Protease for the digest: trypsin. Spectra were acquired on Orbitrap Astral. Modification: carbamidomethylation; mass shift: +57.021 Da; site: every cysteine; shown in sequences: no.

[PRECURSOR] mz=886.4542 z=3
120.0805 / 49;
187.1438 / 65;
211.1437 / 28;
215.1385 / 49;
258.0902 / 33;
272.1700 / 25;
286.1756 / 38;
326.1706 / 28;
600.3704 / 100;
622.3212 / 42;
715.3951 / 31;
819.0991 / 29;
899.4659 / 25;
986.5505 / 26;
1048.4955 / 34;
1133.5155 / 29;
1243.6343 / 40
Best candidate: TIAVSPEVILM(ox)DEPCSALDPIATAK (prob. 90%)
Chemical formula: C115H193N27O40S2; Theoretical neutral mass: 2656.3340 Da; Matched intensity: 72%; Bonds covered: 6 of 24; Measured neutral mass: 2656.341 Da; Stretches of unproven order: T1-I2, V4-E13, P14-C15, S16-L18, P20-K25
Marked peaks: {"y6": 600.3704, "y7": 715.3951, "y10": 986.5505, "y12": 1243.6343, "y12^2": 622.3212, "b2": 215.1385, "b3": 286.1756, "a2": 187.1438, "int PI": 211.1437, "int PC": 258.0902, "int PEV": 326.1706}